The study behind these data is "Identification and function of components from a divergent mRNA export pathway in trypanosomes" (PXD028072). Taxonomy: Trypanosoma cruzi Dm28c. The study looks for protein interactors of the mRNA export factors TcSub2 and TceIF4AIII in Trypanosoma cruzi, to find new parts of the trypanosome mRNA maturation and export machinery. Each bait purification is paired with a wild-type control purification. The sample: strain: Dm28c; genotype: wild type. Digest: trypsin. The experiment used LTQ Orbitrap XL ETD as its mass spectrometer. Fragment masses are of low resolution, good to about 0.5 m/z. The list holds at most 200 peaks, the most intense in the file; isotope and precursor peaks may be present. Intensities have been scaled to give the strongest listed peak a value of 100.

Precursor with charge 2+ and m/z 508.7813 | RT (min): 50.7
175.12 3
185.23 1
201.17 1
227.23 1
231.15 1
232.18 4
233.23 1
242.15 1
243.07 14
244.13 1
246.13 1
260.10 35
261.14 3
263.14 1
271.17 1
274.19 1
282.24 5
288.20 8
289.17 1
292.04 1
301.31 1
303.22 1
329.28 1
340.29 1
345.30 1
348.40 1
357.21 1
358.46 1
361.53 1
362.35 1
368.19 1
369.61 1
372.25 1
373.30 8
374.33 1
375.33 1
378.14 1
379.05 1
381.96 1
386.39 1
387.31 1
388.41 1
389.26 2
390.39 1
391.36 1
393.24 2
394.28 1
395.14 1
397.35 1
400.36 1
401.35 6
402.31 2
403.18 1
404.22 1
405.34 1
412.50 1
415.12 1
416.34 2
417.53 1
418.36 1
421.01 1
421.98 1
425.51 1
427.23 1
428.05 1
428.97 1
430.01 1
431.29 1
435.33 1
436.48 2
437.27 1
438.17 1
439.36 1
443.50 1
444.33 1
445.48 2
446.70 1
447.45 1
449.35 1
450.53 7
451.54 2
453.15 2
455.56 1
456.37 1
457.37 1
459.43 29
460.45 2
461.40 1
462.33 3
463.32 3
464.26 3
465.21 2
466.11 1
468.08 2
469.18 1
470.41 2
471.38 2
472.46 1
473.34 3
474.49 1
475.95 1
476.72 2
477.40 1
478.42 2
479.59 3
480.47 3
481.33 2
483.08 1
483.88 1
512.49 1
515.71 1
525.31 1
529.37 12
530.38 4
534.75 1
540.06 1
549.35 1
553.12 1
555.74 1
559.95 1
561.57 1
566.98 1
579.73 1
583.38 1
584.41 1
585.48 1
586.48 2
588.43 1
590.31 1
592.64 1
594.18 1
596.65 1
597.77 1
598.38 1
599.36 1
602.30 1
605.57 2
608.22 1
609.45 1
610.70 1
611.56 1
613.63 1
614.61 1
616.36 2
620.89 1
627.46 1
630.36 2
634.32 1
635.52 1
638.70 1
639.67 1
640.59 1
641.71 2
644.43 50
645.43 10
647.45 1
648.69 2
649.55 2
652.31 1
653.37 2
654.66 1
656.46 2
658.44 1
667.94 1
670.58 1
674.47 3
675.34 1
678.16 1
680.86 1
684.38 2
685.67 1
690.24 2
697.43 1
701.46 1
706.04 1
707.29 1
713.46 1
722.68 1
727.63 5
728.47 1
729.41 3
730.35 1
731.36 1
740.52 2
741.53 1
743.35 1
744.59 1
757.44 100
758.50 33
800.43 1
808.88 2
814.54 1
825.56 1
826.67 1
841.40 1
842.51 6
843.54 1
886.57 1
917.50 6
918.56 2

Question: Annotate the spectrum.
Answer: y_1+ +R 175.12, y_2+ +I 288.20, y_3+ +L 401.35, y_4+ +Q 529.37, y_5+ +D 644.43, y_6+ +I 757.44, y_7+ +C[Carbamidomethyl] 917.50, y_7++ 459.43, b_2+ +VC[Carbamidomethyl] 260.10, b_3+ +I 373.30, b_6+ +DQL 729.41, b_7+ +I 842.51, b_2-NH3+ 243.07, a_2+ 232.18, b_3+ isotope 374.33, y_3+ isotope 402.31, y_4+ isotope 530.38, y_5+ isotope 645.43, b_6+ isotope 730.35, y_6+ isotope 758.50, b_7+ isotope 843.54, y_7+ isotope 918.56

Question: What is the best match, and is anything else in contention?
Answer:
1) VC[Carbamidomethyl]IDQLIR | 0.99

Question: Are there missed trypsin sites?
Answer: Missed cleavages: none.

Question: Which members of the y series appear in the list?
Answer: y1, y2, y3, y4, y5, y6 and y7.

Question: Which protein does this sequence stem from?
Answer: NAD-dependent epimerase/dehydratase domain-containing protein (TCDM_02811, V5DLY1), residues 447 to 454.